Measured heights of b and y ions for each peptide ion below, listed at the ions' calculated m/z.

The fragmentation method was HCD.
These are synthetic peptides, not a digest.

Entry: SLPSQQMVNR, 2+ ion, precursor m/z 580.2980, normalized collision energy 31
m/z:175.119 I:91 ann:y1
m/z:201.123 I:109 ann:b2
m/z:289.162 I:88 ann:y2
m/z:298.176 I:8 ann:b3
m/z:388.230 I:156 ann:y3
m/z:431.714 I:34 ann:y7++
m/z:480.240 I:999 ann:y8++
m/z:513.267 I:22 ann:b5
m/z:519.271 I:149 ann:y4
m/z:536.782 I:5 ann:y9++
m/z:641.325 I:4 ann:b6
m/z:647.329 I:196 ann:y5
m/z:772.366 I:10 ann:b7
m/z:775.388 I:253 ann:y6
m/z:862.420 I:406 ann:y7
m/z:871.434 I:4 ann:b8
m/z:959.473 I:566 ann:y8

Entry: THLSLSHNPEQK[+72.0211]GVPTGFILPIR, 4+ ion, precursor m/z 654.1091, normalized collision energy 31
m/z:175.119 I:999 ann:y1
m/z:193.132 I:56 ann:y3++
m/z:220.119 I:4 ann:b4++
m/z:239.114 I:382 ann:b2
m/z:249.674 I:8 ann:y4++
m/z:288.203 I:132 ann:y2
m/z:306.216 I:16 ann:y5++
m/z:352.198 I:160 ann:b3
m/z:379.750 I:18 ann:y6++
m/z:385.256 I:329 ann:y3
m/z:388.706 I:25 ann:b7++
m/z:439.230 I:31 ann:b4
m/z:445.728 I:87 ann:b8++
m/z:457.278 I:12 ann:y12+++
m/z:482.244 I:156 ann:b12+++
m/z:498.340 I:322 ann:y4
m/z:501.251 I:97 ann:b13+++
m/z:507.311 I:270 ann:y9++
m/z:552.314 I:37 ann:b5
m/z:558.775 I:82 ann:b10++
m/z:575.330 I:125 ann:y15+++
m/z:600.308 I:42 ann:b16+++
m/z:611.424 I:316 ann:y5
m/z:622.805 I:119 ann:b11++
m/z:639.346 I:13 ann:b6
m/z:668.338 I:80 ann:b18+++
m/z:722.863 I:95 ann:b12++
m/z:751.373 I:575 ann:b13++
m/z:758.492 I:86 ann:y6
m/z:776.405 I:71 ann:b7
m/z:792.441 I:4 ann:y21+++
m/z:800.908 I:86 ann:b14++
m/z:815.514 I:241 ann:y7
m/z:849.434 I:33 ann:b15++
m/z:862.491 I:42 ann:y15++
m/z:890.448 I:113 ann:b8
m/z:916.561 I:117 ann:y8
m/z:987.501 I:16 ann:b9
m/z:1013.614 I:271 ann:y9
m/z:1115.087 I:7 ann:b20++
m/z:1116.543 I:60 ann:b10
m/z:1169.704 I:5 ann:y11
m/z:1244.602 I:24 ann:b11
m/z:1444.718 I:8 ann:b12
m/z:1600.808 I:35 ann:b14
m/z:1798.908 I:6 ann:b16

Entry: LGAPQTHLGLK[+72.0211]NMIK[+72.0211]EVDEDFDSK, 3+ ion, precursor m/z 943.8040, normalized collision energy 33
m/z:147.113 I:88 ann:y1
m/z:171.113 I:491 ann:b2
m/z:234.145 I:530 ann:y2
m/z:242.150 I:137 ann:b3
m/z:339.203 I:21 ann:b4
m/z:349.172 I:287 ann:y3
m/z:467.261 I:46 ann:b5
m/z:496.240 I:426 ann:y4
m/z:568.309 I:30 ann:b6
m/z:594.840 I:199 ann:b11++
m/z:611.267 I:326 ann:y5
m/z:642.286 I:94 ann:y10++
m/z:651.862 I:374 ann:b12++
m/z:705.368 I:228 ann:b7
m/z:717.382 I:190 ann:b13++
m/z:740.310 I:366 ann:y6
m/z:818.452 I:315 ann:b8
m/z:855.337 I:670 ann:y7
m/z:875.473 I:214 ann:b9
m/z:954.405 I:649 ann:y8
m/z:988.557 I:296 ann:b10
m/z:1083.448 I:825 ann:y9
m/z:1188.674 I:239 ann:b11
m/z:1283.564 I:999 ann:y10
m/z:1294.631 I:64 ann:y21++
m/z:1302.716 I:268 ann:b12
m/z:1396.648 I:265 ann:y11
m/z:1433.757 I:239 ann:b13
m/z:1527.688 I:72 ann:y12
m/z:1546.841 I:189 ann:b14
m/z:1641.731 I:71 ann:y13

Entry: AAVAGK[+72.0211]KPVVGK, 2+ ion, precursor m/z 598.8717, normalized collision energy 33
m/z:143.081 I:294 ann:b2
m/z:147.113 I:170 ann:y1
m/z:204.134 I:656 ann:y2
m/z:242.150 I:741 ann:b3
m/z:303.203 I:336 ann:y3
m/z:313.187 I:141 ann:b4
m/z:370.208 I:37 ann:b5
m/z:398.240 I:12 ann:b8++
m/z:402.271 I:32 ann:y4
m/z:414.271 I:46 ann:y7++
m/z:442.782 I:235 ann:y8++
m/z:447.774 I:7 ann:b9++
m/z:478.300 I:715 ann:y9++
m/z:499.324 I:745 ann:y5
m/z:527.835 I:538 ann:y10++
m/z:563.353 I:180 ann:y11++
m/z:570.325 I:148 ann:b6
m/z:627.419 I:318 ann:y6
m/z:698.420 I:52 ann:b7
m/z:795.472 I:27 ann:b8
m/z:827.535 I:137 ann:y7
m/z:884.556 I:859 ann:y8
m/z:894.541 I:128 ann:b9
m/z:955.594 I:999 ann:y9
m/z:993.609 I:149 ann:b10
m/z:1050.631 I:39 ann:b11
m/z:1054.662 I:158 ann:y10
m/z:1125.699 I:18 ann:y11

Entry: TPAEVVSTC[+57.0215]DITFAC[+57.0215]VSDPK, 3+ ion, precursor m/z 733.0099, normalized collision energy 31
m/z:147.113 I:210 ann:y1
m/z:199.108 I:82 ann:b2
m/z:244.166 I:999 ann:y2
m/z:270.145 I:83 ann:b3
m/z:359.193 I:182 ann:y3
m/z:399.187 I:221 ann:b4
m/z:446.225 I:196 ann:y4
m/z:462.218 I:29 ann:y8++
m/z:498.256 I:298 ann:b5
m/z:545.293 I:168 ann:y5
m/z:597.324 I:334 ann:b6
m/z:684.356 I:187 ann:b7
m/z:705.324 I:313 ann:y6
m/z:776.361 I:324 ann:y7
m/z:785.404 I:21 ann:b8
m/z:923.429 I:297 ann:y8
m/z:945.435 I:59 ann:b9
m/z:1024.477 I:382 ann:y9
m/z:1060.462 I:372 ann:b10
m/z:1137.561 I:69 ann:y10
m/z:1173.546 I:11 ann:b11
m/z:1252.588 I:8 ann:y11
m/z:1274.593 I:23 ann:b12

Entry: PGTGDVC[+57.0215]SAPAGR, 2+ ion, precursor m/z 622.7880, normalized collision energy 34
m/z:155.081 I:269 ann:b2
m/z:175.119 I:999 ann:y1
m/z:232.140 I:72 ann:y2
m/z:256.129 I:158 ann:b3
m/z:313.151 I:338 ann:b4
m/z:400.230 I:191 ann:y4
m/z:428.178 I:206 ann:b5
m/z:471.267 I:65 ann:y5
m/z:558.299 I:250 ann:y6
m/z:574.262 I:253 ann:y12++
m/z:817.398 I:153 ann:y8
m/z:1090.495 I:146 ann:y11

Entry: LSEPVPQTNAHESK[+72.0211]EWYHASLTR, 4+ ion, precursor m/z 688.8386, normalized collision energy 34
m/z:175.119 I:325 ann:y1
m/z:201.123 I:196 ann:b2
m/z:276.167 I:17 ann:y2
m/z:330.166 I:51 ann:b3
m/z:342.693 I:114 ann:y6++
m/z:389.251 I:23 ann:y3
m/z:424.225 I:42 ann:y7++
m/z:476.283 I:144 ann:y4
m/z:517.264 I:31 ann:y8++
m/z:547.320 I:253 ann:y5
m/z:572.609 I:21 ann:y13+++
m/z:634.303 I:31 ann:y15+++
m/z:652.318 I:28 ann:b12++
m/z:667.985 I:79 ann:y16+++
m/z:681.844 I:15 ann:y10++
m/z:684.379 I:293 ann:y6
m/z:710.672 I:26 ann:y17+++
m/z:725.360 I:47 ann:y11++
m/z:743.022 I:999 ann:y18+++
m/z:776.045 I:35 ann:y19+++
m/z:789.881 I:80 ann:y12++
m/z:808.396 I:35 ann:y20+++
m/z:847.442 I:168 ann:y7
m/z:858.410 I:140 ann:y13++
m/z:880.421 I:141 ann:y22+++
m/z:893.929 I:69 ann:y14++
m/z:950.950 I:104 ann:y15++
m/z:1001.474 I:216 ann:y16++
m/z:1033.521 I:132 ann:y8
m/z:1065.504 I:58 ann:y17++
m/z:1114.030 I:521 ann:y18++
m/z:1162.564 I:86 ann:y9
m/z:1163.564 I:74 ann:y19++
m/z:1362.680 I:32 ann:y10
m/z:1449.712 I:90 ann:y11
m/z:1578.755 I:76 ann:y12
m/z:1715.814 I:26 ann:y13

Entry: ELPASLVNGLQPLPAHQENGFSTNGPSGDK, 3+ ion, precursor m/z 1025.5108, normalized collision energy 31
m/z:147.113 I:305 ann:y1
m/z:243.134 I:349 ann:b2
m/z:262.140 I:295 ann:y2
m/z:319.161 I:25 ann:y3
m/z:411.224 I:176 ann:b4
m/z:498.256 I:208 ann:b5
m/z:505.233 I:165 ann:y10++
m/z:560.267 I:177 ann:y6
m/z:674.310 I:276 ann:y7
m/z:710.408 I:183 ann:b7
m/z:787.845 I:93 ann:y15++
m/z:871.890 I:615 ann:y17++
m/z:881.473 I:126 ann:b9
m/z:948.005 I:35 ann:b18++
m/z:976.958 I:999 ann:y19++
m/z:994.557 I:111 ann:b10
m/z:1005.026 I:76 ann:b19++
m/z:1040.988 I:208 ann:y20++
m/z:1066.480 I:89 ann:y11
m/z:1097.530 I:209 ann:y21++
m/z:1126.041 I:531 ann:y22++
m/z:1180.523 I:34 ann:y12
m/z:1183.062 I:876 ann:y23++
m/z:1232.596 I:368 ann:y24++
m/z:1286.643 I:58 ann:b25++
m/z:1289.138 I:305 ann:y25++
m/z:1309.566 I:42 ann:y13
m/z:1332.654 I:117 ann:y26++
m/z:1332.752 I:39 ann:b13
m/z:1378.686 I:24 ann:b27++
m/z:1416.699 I:159 ann:y28++
m/z:1437.624 I:17 ann:y14
m/z:1574.683 I:22 ann:y15
m/z:1742.773 I:56 ann:y17

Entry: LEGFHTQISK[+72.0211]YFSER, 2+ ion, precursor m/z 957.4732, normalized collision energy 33
m/z:175.119 I:201 ann:y1
m/z:243.134 I:150 ann:b2
m/z:300.155 I:171 ann:b3
m/z:304.162 I:36 ann:y2
m/z:391.194 I:125 ann:y3
m/z:447.224 I:25 ann:b4
m/z:538.262 I:128 ann:y4
m/z:584.283 I:218 ann:b5
m/z:685.330 I:131 ann:b6
m/z:701.325 I:205 ann:y5
m/z:734.365 I:296 ann:y11++
m/z:807.899 I:28 ann:y12++
m/z:813.389 I:128 ann:b7
m/z:836.410 I:138 ann:y13++
m/z:900.931 I:77 ann:y14++
m/z:901.441 I:165 ann:y6
m/z:926.473 I:115 ann:b8
m/z:988.473 I:689 ann:y7
m/z:1013.505 I:24 ann:b9
m/z:1101.557 I:494 ann:y8
m/z:1213.621 I:73 ann:b10
m/z:1229.616 I:640 ann:y9
m/z:1330.664 I:999 ann:y10
m/z:1376.684 I:64 ann:b11
m/z:1467.723 I:261 ann:y11
m/z:1523.753 I:17 ann:b12
m/z:1671.812 I:54 ann:y13

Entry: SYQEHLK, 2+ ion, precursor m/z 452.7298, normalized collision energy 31
m/z:147.113 I:436 ann:y1
m/z:251.103 I:294 ann:b2
m/z:260.197 I:165 ann:y2
m/z:327.682 I:72 ann:y5++
m/z:379.161 I:95 ann:b3
m/z:397.256 I:314 ann:y3
m/z:409.214 I:401 ann:y6++
m/z:508.204 I:24 ann:b4
m/z:526.298 I:302 ann:y4
m/z:645.263 I:81 ann:b5
m/z:654.357 I:999 ann:y5
m/z:758.347 I:124 ann:b6
m/z:817.420 I:86 ann:y6

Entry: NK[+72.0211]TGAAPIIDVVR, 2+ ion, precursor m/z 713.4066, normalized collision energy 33
m/z:175.119 I:299 ann:y1
m/z:274.187 I:24 ann:y2
m/z:315.166 I:999 ann:b2
m/z:373.256 I:217 ann:y3
m/z:413.227 I:20 ann:b8++
m/z:416.214 I:118 ann:b3
m/z:473.235 I:22 ann:b4
m/z:488.283 I:69 ann:y4
m/z:544.273 I:37 ann:b5
m/z:601.367 I:44 ann:y5
m/z:615.310 I:23 ann:b6
m/z:714.451 I:16 ann:y6
m/z:811.504 I:372 ann:y7
m/z:882.541 I:132 ann:y8
m/z:953.578 I:31 ann:y9
m/z:1010.599 I:178 ann:y10
m/z:1111.647 I:168 ann:y11

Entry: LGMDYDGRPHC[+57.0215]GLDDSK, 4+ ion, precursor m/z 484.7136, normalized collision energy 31
m/z:147.113 I:184 ann:y1
m/z:171.113 I:251 ann:b2
m/z:234.145 I:999 ann:y2
m/z:302.153 I:34 ann:b3
m/z:349.172 I:122 ann:y3
m/z:397.671 I:36 ann:y7++
m/z:414.528 I:93 ann:y11+++
m/z:464.199 I:96 ann:y4
m/z:545.567 I:112 ann:y14+++
m/z:568.236 I:20 ann:b15+++
m/z:577.283 I:14 ann:y5
m/z:608.254 I:195 ann:y16+++
m/z:621.288 I:339 ann:y11++
m/z:634.304 I:82 ann:y6
m/z:651.771 I:21 ann:b11++
m/z:678.802 I:281 ann:y12++
m/z:680.282 I:29 ann:b12++
m/z:760.333 I:259 ann:y13++
m/z:794.335 I:114 ann:y7
m/z:794.338 I:114 ann:b14++
m/z:817.847 I:759 ann:y14++
m/z:1028.447 I:9 ann:y9
m/z:1356.596 I:21 ann:y12

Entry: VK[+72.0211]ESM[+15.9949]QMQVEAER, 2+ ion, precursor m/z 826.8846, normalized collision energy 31
m/z:175.119 I:835 ann:y1
m/z:300.192 I:999 ann:b2
m/z:304.162 I:9 ann:y2
m/z:375.199 I:282 ann:y3
m/z:429.234 I:262 ann:b3
m/z:495.737 I:33 ann:y8++
m/z:504.241 I:249 ann:y4
m/z:516.266 I:18 ann:b4
m/z:569.255 I:12 ann:y9++
m/z:603.310 I:98 ann:y5
m/z:731.368 I:419 ann:y6
m/z:777.350 I:73 ann:y12++
m/z:791.360 I:37 ann:b6
m/z:862.409 I:238 ann:y7
m/z:922.401 I:7 ann:b7
m/z:990.467 I:280 ann:y8
m/z:1050.459 I:137 ann:b8
m/z:1137.503 I:106 ann:y9
m/z:1224.535 I:183 ann:y10
m/z:1353.577 I:312 ann:y11